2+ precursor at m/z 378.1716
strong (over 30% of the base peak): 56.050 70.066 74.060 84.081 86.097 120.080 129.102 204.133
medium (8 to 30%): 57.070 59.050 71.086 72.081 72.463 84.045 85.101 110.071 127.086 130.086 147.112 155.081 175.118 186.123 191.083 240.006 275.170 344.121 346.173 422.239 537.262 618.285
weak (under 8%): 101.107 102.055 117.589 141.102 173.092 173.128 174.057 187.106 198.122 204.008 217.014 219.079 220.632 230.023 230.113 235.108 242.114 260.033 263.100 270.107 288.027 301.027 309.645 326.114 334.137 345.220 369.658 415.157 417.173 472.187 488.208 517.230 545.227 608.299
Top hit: M[+15.9949]ADFAGK
Conf.: 99%
Competing matches: none close
Mods: oxidation on M1
Molecular formula: C32H50N8O11S
Precursor error: -4.4 ppm
Cleavages seen: 6 of 6
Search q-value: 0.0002
Source protein: ATP-citrate lyase, beta subunit (aclB, A0A0K2G827)
Position in protein: 168-174
Organism: Nitrospira moscoviensis
Measured neutral mass: 754.329 Da
Interpreted peaks:
y1 147.11
y2 204.13
y3 275.17
y4 422.24
y5 537.26
y6 608.30
b2 219.08
y1-H2O 129.10
y1-NH3 130.09
y2-H2O 186.12
y2-NH3 187.11
b2-CH4SO 155.08
b3-CH4SO 270.11
b4-CH4SO 417.17
b5-CH4SO 488.21
a2 191.08
p-CH4SO++ 346.17
p-NH3++ 369.66
internal ADF 334.14
Imm-K-NH3 84.08
Imm-K 101.11
Imm-F 120.08

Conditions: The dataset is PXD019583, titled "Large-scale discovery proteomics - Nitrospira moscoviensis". The analysed material came from Nitrospira moscoviensis. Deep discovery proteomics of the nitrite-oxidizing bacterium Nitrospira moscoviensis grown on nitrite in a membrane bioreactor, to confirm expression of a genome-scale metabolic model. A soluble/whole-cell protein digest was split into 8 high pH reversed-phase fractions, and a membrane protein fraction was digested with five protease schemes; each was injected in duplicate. Sample details: run type: fraction series; strain: M-1; genome: NZ_CP011801.1; material: cells; medium: NOB mineral salts medium with nitrite; setting: membrane bioreactor, steady state; extract: soluble protein fraction, high pH reversed-phase fractionated; fraction: high pH fraction 2. The enzyme used for digestion was trypsin. Which instrument? Q Exactive.